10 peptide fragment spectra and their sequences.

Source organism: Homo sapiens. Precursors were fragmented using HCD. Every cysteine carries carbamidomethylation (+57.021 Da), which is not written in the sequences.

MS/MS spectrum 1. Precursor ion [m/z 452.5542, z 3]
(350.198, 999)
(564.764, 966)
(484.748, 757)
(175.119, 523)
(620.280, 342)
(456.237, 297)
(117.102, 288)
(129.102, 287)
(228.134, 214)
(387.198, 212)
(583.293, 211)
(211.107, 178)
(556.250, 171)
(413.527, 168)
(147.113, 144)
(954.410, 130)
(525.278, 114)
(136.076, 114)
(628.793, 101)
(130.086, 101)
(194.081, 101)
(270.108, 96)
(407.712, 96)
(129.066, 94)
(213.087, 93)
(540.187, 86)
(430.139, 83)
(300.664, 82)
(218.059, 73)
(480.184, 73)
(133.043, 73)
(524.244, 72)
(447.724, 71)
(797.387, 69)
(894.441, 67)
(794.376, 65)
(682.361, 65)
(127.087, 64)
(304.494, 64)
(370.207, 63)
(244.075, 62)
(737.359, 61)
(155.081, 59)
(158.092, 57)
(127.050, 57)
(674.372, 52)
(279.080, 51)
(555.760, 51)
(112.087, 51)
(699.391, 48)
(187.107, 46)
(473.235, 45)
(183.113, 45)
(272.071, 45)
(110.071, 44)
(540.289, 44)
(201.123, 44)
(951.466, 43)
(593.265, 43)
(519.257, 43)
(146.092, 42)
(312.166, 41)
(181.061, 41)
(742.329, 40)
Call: VQCGPDVGRPDR (confidence 0.99)
Calculated mass: 1354.6412 Da
Precursor neutral mass: 1354.641 Da
Peak annotations:
(350.198, 999) "y6²⁺"
(564.764, 966) "y10²⁺"
(484.748, 757) "y9²⁺"
(175.119, 523) "y1"
(620.280, 342) "y11-NH3²⁺"
(456.237, 297) "y8²⁺"
(117.102, 288) "?"
(129.102, 287) "?"
(228.134, 214) "b2"
(387.198, 212) "y3"
(583.293, 211) "y5-NH3"
(211.107, 178) "b2-NH3"
(556.250, 171) "y10-NH3²⁺"
(413.527, 168) "?"
(147.113, 144) "?"
(954.410, 130) "?"
(525.278, 114) "int. PDVGR"
(136.076, 114) "?"
(628.793, 101) "y11²⁺"
(130.086, 101) "?"
(194.081, 101) "?"
(270.108, 96) "int. GPD"
(407.712, 96) "y7²⁺"
(129.066, 94) "?"
(213.087, 93) "int. PD"
(540.187, 86) "?"
(430.139, 83) "int. CGPD"
(300.664, 82) "y5²⁺"
(218.059, 73) "int. CG"
(480.184, 73) "?"
(133.043, 73) "imm(C(cam))"
(524.244, 72) "?"
(447.724, 71) "y8-NH3²⁺"
(797.387, 69) "y7-NH3"
(894.441, 67) "y8-NH3"
(794.376, 65) "?"
(682.361, 65) "y6-NH3"
(127.087, 64) "int. GP-CO"
(304.494, 64) "?"
(370.207, 63) "?"
(244.075, 62) "?"
(737.359, 61) "?"
(155.081, 59) "int. GP"
(158.092, 57) "y1-NH3"
(127.050, 57) "?"
(674.372, 52) "?"
(279.080, 51) "?"
(555.760, 51) "y10-H2O²⁺"
(112.087, 51) "imm(R-NH3)"
(699.391, 48) "y6"
(187.107, 46) "?"
(473.235, 45) "?"
(183.113, 45) "?"
(272.071, 45) "?"
(110.071, 44) "?"
(540.289, 44) "?"
(201.123, 44) "?"
(951.466, 43) "y9-NH3"
(593.265, 43) "?"
(519.257, 43) "?"
(146.092, 42) "?"
(312.166, 41) "?"
(181.061, 41) "?"
(742.329, 40) "?"

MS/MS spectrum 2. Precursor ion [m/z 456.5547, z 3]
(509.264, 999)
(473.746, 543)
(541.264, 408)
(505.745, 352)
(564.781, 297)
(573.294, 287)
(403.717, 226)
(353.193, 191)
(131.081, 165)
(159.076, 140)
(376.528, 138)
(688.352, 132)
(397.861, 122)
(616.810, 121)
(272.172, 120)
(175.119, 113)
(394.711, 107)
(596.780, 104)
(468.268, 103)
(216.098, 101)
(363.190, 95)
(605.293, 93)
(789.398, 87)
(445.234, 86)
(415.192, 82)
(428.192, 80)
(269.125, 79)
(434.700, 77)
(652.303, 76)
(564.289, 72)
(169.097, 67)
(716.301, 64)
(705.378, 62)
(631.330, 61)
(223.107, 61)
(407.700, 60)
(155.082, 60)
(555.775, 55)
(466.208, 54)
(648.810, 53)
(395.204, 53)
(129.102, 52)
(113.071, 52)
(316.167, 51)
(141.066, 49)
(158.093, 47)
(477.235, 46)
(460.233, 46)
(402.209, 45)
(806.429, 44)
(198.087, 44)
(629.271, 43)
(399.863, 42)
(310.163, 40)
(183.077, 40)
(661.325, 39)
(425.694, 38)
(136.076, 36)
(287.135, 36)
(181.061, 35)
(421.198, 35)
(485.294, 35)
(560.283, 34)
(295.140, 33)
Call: ASQAGM[Oxidation]TGYGRPR (confidence 0.99)
Calculated mass: 1366.6412 Da
Precursor neutral mass: 1366.642 Da
Peak annotations:
(509.264, 999) "y10-CH4SO²⁺"
(473.746, 543) "y9-CH4SO²⁺"
(541.264, 408) "y10²⁺"
(505.745, 352) "y9²⁺"
(564.781, 297) "?"
(573.294, 287) "y11-CH4SO²⁺"
(403.717, 226) "y7²⁺"
(353.193, 191) "y6²⁺"
(131.081, 165) "a2"
(159.076, 140) "b2"
(376.528, 138) "?"
(688.352, 132) "y6-NH3"
(397.861, 122) "?"
(616.810, 121) "y12-CH4SO²⁺"
(272.172, 120) "y2"
(175.119, 113) "y1"
(394.711, 107) "y7-H2O²⁺"
(596.780, 104) "y11-NH3²⁺"
(468.268, 103) "y4-NH3"
(216.098, 101) "int. SQ"
(363.190, 95) "?"
(605.293, 93) "y11²⁺"
(789.398, 87) "y7-NH3"
(445.234, 86) "y8-CH4SO²⁺"
(415.192, 82) "b5"
(428.192, 80) "?"
(269.125, 79) "b3-H2O"
(434.700, 77) "?"
(652.303, 76) "?"
(564.289, 72) "?"
(169.097, 67) "?"
(716.301, 64) "?"
(705.378, 62) "y6"
(631.330, 61) "y5-NH3"
(223.107, 61) "?"
(407.700, 60) "?"
(155.082, 60) "?"
(555.775, 55) "?"
(466.208, 54) "?"
(648.810, 53) "y12²⁺"
(395.204, 53) "y7-NH3²⁺"
(129.102, 52) "?"
(113.071, 52) "?"
(316.167, 51) "y5-NH3²⁺"
(141.066, 49) "b2-H2O"
(158.093, 47) "y1-NH3"
(477.235, 46) "y8²⁺"
(460.233, 46) "?"
(402.209, 45) "?"
(806.429, 44) "y7"
(198.087, 44) "int. SQ-H2O"
(629.271, 43) "?"
(399.863, 42) "?"
(310.163, 40) "?"
(183.077, 40) "?"
(661.325, 39) "?"
(425.694, 38) "?"
(136.076, 36) "imm(Y)"
(287.135, 36) "b3"
(181.061, 35) "?"
(421.198, 35) "?"
(485.294, 35) "y4"
(560.283, 34) "?"
(295.140, 33) "?"

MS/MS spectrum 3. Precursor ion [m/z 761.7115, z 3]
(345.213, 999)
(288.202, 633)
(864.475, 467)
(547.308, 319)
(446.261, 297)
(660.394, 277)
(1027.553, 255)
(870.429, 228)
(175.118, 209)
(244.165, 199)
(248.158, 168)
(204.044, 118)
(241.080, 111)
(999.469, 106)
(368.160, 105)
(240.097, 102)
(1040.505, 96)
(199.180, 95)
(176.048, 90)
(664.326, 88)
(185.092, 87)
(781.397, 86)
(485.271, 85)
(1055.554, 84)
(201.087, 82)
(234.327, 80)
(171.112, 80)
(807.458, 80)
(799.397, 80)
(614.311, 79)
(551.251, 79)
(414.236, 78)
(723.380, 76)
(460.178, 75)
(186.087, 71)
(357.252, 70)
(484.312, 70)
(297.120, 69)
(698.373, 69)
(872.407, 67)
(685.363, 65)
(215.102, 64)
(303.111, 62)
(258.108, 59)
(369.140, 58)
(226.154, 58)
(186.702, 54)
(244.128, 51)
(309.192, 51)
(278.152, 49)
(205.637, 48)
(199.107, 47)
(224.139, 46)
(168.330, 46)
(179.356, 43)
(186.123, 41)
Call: VDKAAEAGGAEEQYGFLTTPTK (confidence 0.99)
Calculated mass: 2282.1067 Da
Precursor neutral mass: 2282.113 Da
Peak annotations:
(345.213, 999) "y3"
(288.202, 633) "?"
(864.475, 467) "y8"
(547.308, 319) "y5"
(446.261, 297) "y4"
(660.394, 277) "y6"
(1027.553, 255) "y9"
(870.429, 228) "b10"
(175.118, 209) "?"
(244.165, 199) "?"
(248.158, 168) "y2"
(204.044, 118) "?"
(241.080, 111) "?"
(999.469, 106) "b11"
(368.160, 105) "int. YGF"
(240.097, 102) "int. EQ-H2O"
(1040.505, 96) "?"
(199.180, 95) "?"
(176.048, 90) "?"
(664.326, 88) "?"
(185.092, 87) "?"
(781.397, 86) "b9-H2O"
(485.271, 85) "b5"
(1055.554, 84) "?"
(201.087, 82) "int. AE"
(234.327, 80) "?"
(171.112, 80) "?"
(807.458, 80) "y7"
(799.397, 80) "b9"
(614.311, 79) "b6"
(551.251, 79) "?"
(414.236, 78) "b4"
(723.380, 76) "?"
(460.178, 75) "?"
(186.087, 71) "int. AGG"
(357.252, 70) "?"
(484.312, 70) "?"
(297.120, 69) "?"
(698.373, 69) "?"
(872.407, 67) "?"
(685.363, 65) "b7"
(215.102, 64) "b2"
(303.111, 62) "?"
(258.108, 59) "int. EQ"
(369.140, 58) "?"
(226.154, 58) "?"
(186.702, 54) "?"
(244.128, 51) "int. DK"
(309.192, 51) "?"
(278.152, 49) "?"
(205.637, 48) "?"
(199.107, 47) "b4-NH3²⁺"
(224.139, 46) "?"
(168.330, 46) "?"
(179.356, 43) "?"
(186.123, 41) "?"

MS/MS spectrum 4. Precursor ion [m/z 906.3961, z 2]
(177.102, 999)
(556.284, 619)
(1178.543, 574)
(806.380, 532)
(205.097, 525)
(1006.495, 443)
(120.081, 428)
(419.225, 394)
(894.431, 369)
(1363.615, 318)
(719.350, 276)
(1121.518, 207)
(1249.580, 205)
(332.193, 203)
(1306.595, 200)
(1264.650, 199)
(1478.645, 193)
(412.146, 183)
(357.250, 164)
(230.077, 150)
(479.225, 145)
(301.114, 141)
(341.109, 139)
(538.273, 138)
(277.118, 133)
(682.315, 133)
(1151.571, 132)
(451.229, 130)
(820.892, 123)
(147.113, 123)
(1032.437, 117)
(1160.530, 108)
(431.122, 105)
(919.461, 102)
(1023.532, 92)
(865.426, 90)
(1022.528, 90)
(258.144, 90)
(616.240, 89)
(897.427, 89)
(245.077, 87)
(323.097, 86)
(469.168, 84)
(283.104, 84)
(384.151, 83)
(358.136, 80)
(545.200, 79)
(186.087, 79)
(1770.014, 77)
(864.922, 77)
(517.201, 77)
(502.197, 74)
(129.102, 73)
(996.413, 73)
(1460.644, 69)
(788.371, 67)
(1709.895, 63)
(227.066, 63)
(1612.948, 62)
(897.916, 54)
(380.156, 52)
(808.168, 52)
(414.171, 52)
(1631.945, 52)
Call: GFEDGGAGDSLSYHSGQK (confidence 0.99)
Calculated mass: 1810.7758 Da
Precursor neutral mass: 1810.778 Da
Peak annotations:
(177.102, 999) "a2"
(556.284, 619) "y5"
(1178.543, 574) "y11"
(806.380, 532) "y7"
(205.097, 525) "b2"
(1006.495, 443) "y9"
(120.081, 428) "imm(F)"
(419.225, 394) "y4"
(894.431, 369) "?"
(1363.615, 318) "y14"
(719.350, 276) "y6"
(1121.518, 207) "y10"
(1249.580, 205) "y12"
(332.193, 203) "y3"
(1306.595, 200) "y13"
(1264.650, 199) "?"
(1478.645, 193) "y15"
(412.146, 183) "?"
(357.250, 164) "?"
(230.077, 150) "int. DGG"
(479.225, 145) "?"
(301.114, 141) "int. DGGA"
(341.109, 139) "?"
(538.273, 138) "y5-H2O"
(277.118, 133) "int. FE"
(682.315, 133) "y14²⁺"
(1151.571, 132) "?"
(451.229, 130) "?"
(820.892, 123) "?"
(147.113, 123) "y1"
(1032.437, 117) "?"
(1160.530, 108) "y11-H2O"
(431.122, 105) "?"
(919.461, 102) "y8"
(1023.532, 92) "?"
(865.426, 90) "?"
(1022.528, 90) "?"
(258.144, 90) "y2-NH3"
(616.240, 89) "b7-H2O"
(897.427, 89) "?"
(245.077, 87) "int. ED"
(323.097, 86) "?"
(469.168, 84) "?"
(283.104, 84) "?"
(384.151, 83) "?"
(358.136, 80) "?"
(545.200, 79) "b6-H2O"
(186.087, 79) "int. GQ"
(1770.014, 77) "?"
(864.922, 77) "?"
(517.201, 77) "?"
(502.197, 74) "?"
(129.102, 73) "y1-H2O"
(996.413, 73) "?"
(1460.644, 69) "y15-H2O"
(788.371, 67) "y7-H2O"
(1709.895, 63) "?"
(227.066, 63) "int. ED-H2O"
(1612.948, 62) "?"
(897.916, 54) "?"
(380.156, 52) "?"
(808.168, 52) "?"
(414.171, 52) "?"
(1631.945, 52) "?"

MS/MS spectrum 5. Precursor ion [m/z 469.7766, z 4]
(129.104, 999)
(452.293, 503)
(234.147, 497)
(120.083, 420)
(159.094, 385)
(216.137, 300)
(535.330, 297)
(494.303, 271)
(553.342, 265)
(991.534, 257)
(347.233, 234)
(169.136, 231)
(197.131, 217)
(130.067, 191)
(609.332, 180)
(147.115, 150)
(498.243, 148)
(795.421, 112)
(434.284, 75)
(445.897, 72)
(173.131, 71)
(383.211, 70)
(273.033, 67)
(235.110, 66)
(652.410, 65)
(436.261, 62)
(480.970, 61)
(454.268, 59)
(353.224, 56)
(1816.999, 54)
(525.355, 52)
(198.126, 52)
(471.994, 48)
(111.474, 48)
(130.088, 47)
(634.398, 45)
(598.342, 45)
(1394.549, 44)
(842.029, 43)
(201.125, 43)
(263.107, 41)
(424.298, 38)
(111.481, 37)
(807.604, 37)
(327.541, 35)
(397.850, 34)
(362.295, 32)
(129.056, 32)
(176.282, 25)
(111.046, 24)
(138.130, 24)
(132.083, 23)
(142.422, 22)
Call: KNKVTVSKPVWDFLSK (confidence 0.90)
Calculated mass: 1875.0618 Da
Precursor neutral mass: 1875.077 Da
Peak annotations:
(129.104, 999) "y1-H2O"
(452.293, 503) "?"
(234.147, 497) "y2"
(120.083, 420) "imm(F)"
(159.094, 385) "imm(W)"
(216.137, 300) "y2-H2O"
(535.330, 297) "?"
(494.303, 271) "y4"
(553.342, 265) "?"
(991.534, 257) "y8"
(347.233, 234) "y3"
(169.136, 231) "int. PV-CO"
(197.131, 217) "int. PV"
(130.067, 191) "?"
(609.332, 180) "y5"
(147.115, 150) "y1"
(498.243, 148) "int. PVWD"
(795.421, 112) "y6"
(434.284, 75) "b8-H2O²⁺"
(445.897, 72) "?"
(173.131, 71) "int. VT-CO"
(383.211, 70) "int. PVW"
(273.033, 67) "?"
(235.110, 66) "int. DF-CO"
(652.410, 65) "?"
(436.261, 62) "?"
(480.970, 61) "?"
(454.268, 59) "?"
(353.224, 56) "?"
(1816.999, 54) "?"
(525.355, 52) "?"
(198.126, 52) "?"
(471.994, 48) "?"
(111.474, 48) "?"
(130.088, 47) "y1-NH3"
(634.398, 45) "?"
(598.342, 45) "?"
(1394.549, 44) "?"
(842.029, 43) "?"
(201.125, 43) "int. VT"
(263.107, 41) "int. DF"
(424.298, 38) "?"
(111.481, 37) "?"
(807.604, 37) "?"
(327.541, 35) "?"
(397.850, 34) "?"
(362.295, 32) "?"
(129.056, 32) "?"
(176.282, 25) "?"
(111.046, 24) "?"
(138.130, 24) "?"
(132.083, 23) "?"
(142.422, 22) "?"

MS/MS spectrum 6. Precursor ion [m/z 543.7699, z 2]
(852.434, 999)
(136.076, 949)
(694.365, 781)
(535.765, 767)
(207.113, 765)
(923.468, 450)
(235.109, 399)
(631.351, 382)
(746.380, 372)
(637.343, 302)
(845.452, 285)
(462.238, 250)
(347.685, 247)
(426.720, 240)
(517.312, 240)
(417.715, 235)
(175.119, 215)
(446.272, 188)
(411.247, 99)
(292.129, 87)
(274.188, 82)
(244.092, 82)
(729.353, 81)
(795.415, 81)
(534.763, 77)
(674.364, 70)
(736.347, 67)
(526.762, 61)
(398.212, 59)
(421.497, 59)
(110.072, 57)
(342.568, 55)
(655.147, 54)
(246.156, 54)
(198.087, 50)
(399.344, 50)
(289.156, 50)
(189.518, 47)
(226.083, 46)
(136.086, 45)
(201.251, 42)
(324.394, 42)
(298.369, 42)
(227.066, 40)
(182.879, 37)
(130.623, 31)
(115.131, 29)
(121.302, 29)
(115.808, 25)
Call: YAGTGPEHVR (confidence 0.99)
Calculated mass: 1085.5254 Da
Precursor neutral mass: 1085.525 Da
Peak annotations:
(852.434, 999) "y8"
(136.076, 949) "imm(Y)"
(694.365, 781) "y6"
(535.765, 767) "?"
(207.113, 765) "a2"
(923.468, 450) "y9"
(235.109, 399) "b2"
(631.351, 382) "?"
(746.380, 372) "?"
(637.343, 302) "y5"
(845.452, 285) "?"
(462.238, 250) "y9²⁺"
(347.685, 247) "y6²⁺"
(426.720, 240) "y8²⁺"
(517.312, 240) "?"
(417.715, 235) "y8-H2O²⁺"
(175.119, 215) "y1"
(446.272, 188) "?"
(411.247, 99) "y3"
(292.129, 87) "b3"
(274.188, 82) "y2"
(244.092, 82) "?"
(729.353, 81) "?"
(795.415, 81) "y7"
(534.763, 77) "prec-H2O²⁺"
(674.364, 70) "?"
(736.347, 67) "?"
(526.762, 61) "?"
(398.212, 59) "y7²⁺"
(421.497, 59) "?"
(110.072, 57) "imm(H)"
(342.568, 55) "?"
(655.147, 54) "?"
(246.156, 54) "?"
(198.087, 50) "?"
(399.344, 50) "?"
(289.156, 50) "?"
(189.518, 47) "?"
(226.083, 46) "?"
(136.086, 45) "?"
(201.251, 42) "?"
(324.394, 42) "?"
(298.369, 42) "?"
(227.066, 40) "?"
(182.879, 37) "?"
(130.623, 31) "?"
(115.131, 29) "?"
(121.302, 29) "?"
(115.808, 25) "?"

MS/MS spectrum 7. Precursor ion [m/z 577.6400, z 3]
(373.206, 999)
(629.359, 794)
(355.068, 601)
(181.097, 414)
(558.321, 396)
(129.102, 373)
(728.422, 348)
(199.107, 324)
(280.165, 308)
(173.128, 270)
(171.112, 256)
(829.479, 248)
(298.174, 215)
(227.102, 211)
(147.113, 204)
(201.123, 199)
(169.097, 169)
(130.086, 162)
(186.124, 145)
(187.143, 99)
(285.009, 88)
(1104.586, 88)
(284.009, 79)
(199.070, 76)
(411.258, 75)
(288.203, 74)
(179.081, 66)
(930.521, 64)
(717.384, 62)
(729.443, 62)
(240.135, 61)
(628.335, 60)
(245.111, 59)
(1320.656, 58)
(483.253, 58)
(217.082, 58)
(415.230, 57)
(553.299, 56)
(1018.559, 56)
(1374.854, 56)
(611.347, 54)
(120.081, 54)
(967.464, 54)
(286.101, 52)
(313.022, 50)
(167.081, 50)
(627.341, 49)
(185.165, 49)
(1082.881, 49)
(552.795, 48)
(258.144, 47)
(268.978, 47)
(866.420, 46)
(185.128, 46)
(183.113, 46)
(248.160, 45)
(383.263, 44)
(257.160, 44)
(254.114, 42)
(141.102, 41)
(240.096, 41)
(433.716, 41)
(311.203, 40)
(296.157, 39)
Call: PTVLSESSTTVAGKPEK (confidence 0.99)
Calculated mass: 1729.9098 Da
Precursor neutral mass: 1729.898 Da
Peak annotations:
(373.206, 999) "y3"
(629.359, 794) "y6"
(355.068, 601) "?"
(181.097, 414) "b2-H2O"
(558.321, 396) "y5"
(129.102, 373) "y1-H2O"
(728.422, 348) "y7"
(199.107, 324) "b2"
(280.165, 308) "b3-H2O"
(173.128, 270) "int. TV-CO"
(171.112, 256) "a2"
(829.479, 248) "y8"
(298.174, 215) "b3"
(227.102, 211) "int. PE"
(147.113, 204) "y1"
(201.123, 199) "int. TV"
(169.097, 169) "?"
(130.086, 162) "y1-NH3"
(186.124, 145) "int. GK"
(187.143, 99) "?"
(285.009, 88) "?"
(1104.586, 88) "y11"
(284.009, 79) "?"
(199.070, 76) "int. SE-H2O"
(411.258, 75) "b4"
(288.203, 74) "?"
(179.081, 66) "?"
(930.521, 64) "y9"
(717.384, 62) "?"
(729.443, 62) "?"
(240.135, 61) "?"
(628.335, 60) "?"
(245.111, 59) "?"
(1320.656, 58) "y13"
(483.253, 58) "?"
(217.082, 58) "int. SE"
(415.230, 57) "?"
(553.299, 56) "y11²⁺+i"
(1018.559, 56) "?"
(1374.854, 56) "?"
(611.347, 54) "y6-H2O"
(120.081, 54) "?"
(967.464, 54) "?"
(286.101, 52) "?"
(313.022, 50) "?"
(167.081, 50) "?"
(627.341, 49) "?"
(185.165, 49) "?"
(1082.881, 49) "?"
(552.795, 48) "y11²⁺"
(258.144, 47) "y2-H2O"
(268.978, 47) "?"
(866.420, 46) "?"
(185.128, 46) "?"
(183.113, 46) "int. TV-H2O"
(248.160, 45) "?"
(383.263, 44) "a4"
(257.160, 44) "int. AGK"
(254.114, 42) "?"
(141.102, 41) "?"
(240.096, 41) "?"
(433.716, 41) "?"
(311.203, 40) "?"
(296.157, 39) "?"

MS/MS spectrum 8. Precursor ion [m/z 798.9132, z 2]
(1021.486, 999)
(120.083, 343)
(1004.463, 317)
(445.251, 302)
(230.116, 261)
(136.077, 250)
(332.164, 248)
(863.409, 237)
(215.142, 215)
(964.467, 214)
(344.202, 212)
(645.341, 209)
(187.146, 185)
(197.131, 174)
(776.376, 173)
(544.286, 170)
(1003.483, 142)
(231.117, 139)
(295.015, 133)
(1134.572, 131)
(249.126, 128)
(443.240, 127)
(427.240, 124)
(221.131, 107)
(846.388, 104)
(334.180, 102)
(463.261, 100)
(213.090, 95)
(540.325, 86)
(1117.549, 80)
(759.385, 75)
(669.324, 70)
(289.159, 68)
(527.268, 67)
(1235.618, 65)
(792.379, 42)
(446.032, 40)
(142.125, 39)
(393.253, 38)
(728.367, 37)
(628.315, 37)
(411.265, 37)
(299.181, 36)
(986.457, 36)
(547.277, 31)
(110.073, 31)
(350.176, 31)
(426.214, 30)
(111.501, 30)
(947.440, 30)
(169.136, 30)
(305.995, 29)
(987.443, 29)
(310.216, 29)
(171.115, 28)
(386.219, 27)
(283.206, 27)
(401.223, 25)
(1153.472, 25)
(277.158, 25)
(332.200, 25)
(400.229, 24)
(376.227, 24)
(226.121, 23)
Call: LTFTIGTSMTTGRPN (confidence 0.99)
Calculated mass: 1595.7977 Da
Precursor neutral mass: 1595.812 Da
Peak annotations:
(1021.486, 999) "y10"
(120.083, 343) "imm(F)"
(1004.463, 317) "y10-NH3"
(445.251, 302) "b4-H2O"
(230.116, 261) "y2"
(136.077, 250) "?"
(332.164, 248) "int. TFT-H2O"
(863.409, 237) "y8"
(215.142, 215) "b2"
(964.467, 214) "y9"
(344.202, 212) "b3-H2O"
(645.341, 209) "y6"
(187.146, 185) "a2"
(197.131, 174) "b2-H2O"
(776.376, 173) "y7"
(544.286, 170) "y5"
(1003.483, 142) "y10-H2O"
(231.117, 139) "int. TF-H2O"
(295.015, 133) "?"
(1134.572, 131) "y11"
(249.126, 128) "int. TF"
(443.240, 127) "y4"
(427.240, 124) "?"
(221.131, 107) "int. TF-CO"
(846.388, 104) "y8-NH3"
(334.180, 102) "?"
(463.261, 100) "b4"
(213.090, 95) "y2-NH3"
(540.325, 86) "?"
(1117.549, 80) "y11-NH3"
(759.385, 75) "?"
(669.324, 70) "?"
(289.159, 68) "?"
(527.268, 67) "y5-NH3"
(1235.618, 65) "y12"
(792.379, 42) "?"
(446.032, 40) "?"
(142.125, 39) "?"
(393.253, 38) "?"
(728.367, 37) "?"
(628.315, 37) "y6-NH3"
(411.265, 37) "?"
(299.181, 36) "?"
(986.457, 36) "?"
(547.277, 31) "?"
(110.073, 31) "?"
(350.176, 31) "int. TFT"
(426.214, 30) "y4-NH3"
(111.501, 30) "?"
(947.440, 30) "y9-NH3"
(169.136, 30) "?"
(305.995, 29) "?"
(987.443, 29) "?"
(310.216, 29) "?"
(171.115, 28) "int. IG"
(386.219, 27) "y3"
(283.206, 27) "?"
(401.223, 25) "?"
(1153.472, 25) "?"
(277.158, 25) "?"
(332.200, 25) "?"
(400.229, 24) "?"
(376.227, 24) "?"
(226.121, 23) "?"

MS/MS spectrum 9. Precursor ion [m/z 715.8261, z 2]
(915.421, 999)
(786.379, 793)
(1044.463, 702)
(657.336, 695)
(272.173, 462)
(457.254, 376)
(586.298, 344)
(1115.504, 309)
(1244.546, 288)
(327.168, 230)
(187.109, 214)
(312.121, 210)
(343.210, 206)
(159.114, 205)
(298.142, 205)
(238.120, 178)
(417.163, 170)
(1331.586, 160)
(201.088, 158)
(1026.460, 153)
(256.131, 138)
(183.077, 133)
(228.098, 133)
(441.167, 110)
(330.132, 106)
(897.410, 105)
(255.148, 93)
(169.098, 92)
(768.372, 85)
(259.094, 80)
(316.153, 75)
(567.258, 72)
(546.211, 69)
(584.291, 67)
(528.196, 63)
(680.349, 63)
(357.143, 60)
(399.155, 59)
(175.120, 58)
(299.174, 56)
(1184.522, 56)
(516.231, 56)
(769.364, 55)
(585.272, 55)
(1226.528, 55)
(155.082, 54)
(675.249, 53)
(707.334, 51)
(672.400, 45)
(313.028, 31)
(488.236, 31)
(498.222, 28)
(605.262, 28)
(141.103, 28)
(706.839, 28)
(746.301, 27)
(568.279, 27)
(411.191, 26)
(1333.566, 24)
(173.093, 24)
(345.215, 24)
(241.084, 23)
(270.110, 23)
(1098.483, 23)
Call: [Acetyl]-VSSAEEEAENAPR (confidence 0.99)
Calculated mass: 1429.6321 Da
Precursor neutral mass: 1429.638 Da
Peak annotations:
(915.421, 999) "y8"
(786.379, 793) "y7"
(1044.463, 702) "y9"
(657.336, 695) "y6"
(272.173, 462) "y2"
(457.254, 376) "y4"
(586.298, 344) "y5"
(1115.504, 309) "y10"
(1244.546, 288) "?"
(327.168, 230) "?"
(187.109, 214) "?"
(312.121, 210) "int. AEE-H2O"
(343.210, 206) "y3"
(159.114, 205) "?"
(298.142, 205) "b3-H2O"
(238.120, 178) "?"
(417.163, 170) "int. SAEE"
(1331.586, 160) "?"
(201.088, 158) "int. AE"
(1026.460, 153) "y9-H2O"
(256.131, 138) "?"
(183.077, 133) "int. AE-H2O"
(228.098, 133) "?"
(441.167, 110) "?"
(330.132, 106) "int. AEE"
(897.410, 105) "y8-H2O"
(255.148, 93) "y2-NH3"
(169.098, 92) "int. AP"
(768.372, 85) "y7-H2O"
(259.094, 80) "int. EE"
(316.153, 75) "b3"
(567.258, 72) "?"
(546.211, 69) "?"
(584.291, 67) "?"
(528.196, 63) "?"
(680.349, 63) "?"
(357.143, 60) "?"
(399.155, 59) "?"
(175.120, 58) "y1"
(299.174, 56) "?"
(1184.522, 56) "y11-H2O"
(516.231, 56) "b5"
(769.364, 55) "?"
(585.272, 55) "?"
(1226.528, 55) "?"
(155.082, 54) "?"
(675.249, 53) "?"
(707.334, 51) "?"
(672.400, 45) "?"
(313.028, 31) "?"
(488.236, 31) "a5"
(498.222, 28) "b5-H2O"
(605.262, 28) "?"
(141.103, 28) "int. AP-CO"
(706.839, 28) "?"
(746.301, 27) "?"
(568.279, 27) "?"
(411.191, 26) "?"
(1333.566, 24) "?"
(173.093, 24) "int. AE-CO"
(345.215, 24) "?"
(241.084, 23) "int. EE-H2O"
(270.110, 23) "?"
(1098.483, 23) "y10-NH3"

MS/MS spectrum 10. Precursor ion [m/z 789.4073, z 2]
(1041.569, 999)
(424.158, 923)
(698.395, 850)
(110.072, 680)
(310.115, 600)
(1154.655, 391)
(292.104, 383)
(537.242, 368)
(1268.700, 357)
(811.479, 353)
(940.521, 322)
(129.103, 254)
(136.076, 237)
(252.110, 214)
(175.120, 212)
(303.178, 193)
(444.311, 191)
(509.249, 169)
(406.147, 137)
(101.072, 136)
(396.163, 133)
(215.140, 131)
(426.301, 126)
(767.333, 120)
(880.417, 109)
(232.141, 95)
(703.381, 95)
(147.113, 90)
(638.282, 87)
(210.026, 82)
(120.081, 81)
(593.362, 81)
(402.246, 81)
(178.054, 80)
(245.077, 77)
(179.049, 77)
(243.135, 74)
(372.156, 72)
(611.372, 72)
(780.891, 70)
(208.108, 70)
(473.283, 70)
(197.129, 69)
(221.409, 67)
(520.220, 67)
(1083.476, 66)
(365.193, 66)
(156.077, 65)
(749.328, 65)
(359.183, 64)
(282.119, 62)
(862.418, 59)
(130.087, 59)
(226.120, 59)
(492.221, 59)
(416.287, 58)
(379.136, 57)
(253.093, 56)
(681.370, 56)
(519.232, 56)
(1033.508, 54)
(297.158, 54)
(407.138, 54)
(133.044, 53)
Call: GDHNITELPQAVAGR (confidence 0.99)
Calculated mass: 1576.7958 Da
Precursor neutral mass: 1576.800 Da
Peak annotations:
(1041.569, 999) "y10"
(424.158, 923) "b4"
(698.395, 850) "y7"
(110.072, 680) "imm(H)"
(310.115, 600) "b3"
(1154.655, 391) "y11"
(292.104, 383) "b3-H2O"
(537.242, 368) "b5"
(1268.700, 357) "y12"
(811.479, 353) "y8"
(940.521, 322) "y9"
(129.103, 254) "?"
(136.076, 237) "?"
(252.110, 214) "int. HN"
(175.120, 212) "y1"
(303.178, 193) "y3"
(444.311, 191) "?"
(509.249, 169) "a5"
(406.147, 137) "b4-H2O"
(101.072, 136) "imm(Q)"
(396.163, 133) "a4"
(215.140, 131) "int. IT"
(426.301, 126) "?"
(767.333, 120) "b7"
(880.417, 109) "b8"
(232.141, 95) "y2"
(703.381, 95) "y13²⁺"
(147.113, 90) "?"
(638.282, 87) "?"
(210.026, 82) "?"
(120.081, 81) "?"
(593.362, 81) "?"
(402.246, 81) "y4"
(178.054, 80) "?"
(245.077, 77) "?"
(179.049, 77) "?"
(243.135, 74) "int. EL"
(372.156, 72) "?"
(611.372, 72) "?"
(780.891, 70) "prec-NH3²⁺"
(208.108, 70) "?"
(473.283, 70) "y5"
(197.129, 69) "int. IT-H2O"
(221.409, 67) "?"
(520.220, 67) "b5-NH3"
(1083.476, 66) "?"
(365.193, 66) "int. HNI"
(156.077, 65) "?"
(749.328, 65) "b7-H2O"
(359.183, 64) "?"
(282.119, 62) "a3"
(862.418, 59) "?"
(130.087, 59) "?"
(226.120, 59) "int. PQ"
(492.221, 59) "?"
(416.287, 58) "?"
(379.136, 57) "?"
(253.093, 56) "int. DH"
(681.370, 56) "y7-NH3"
(519.232, 56) "b5-H2O"
(1033.508, 54) "?"
(297.158, 54) "int. PQA"
(407.138, 54) "?"
(133.044, 53) "?"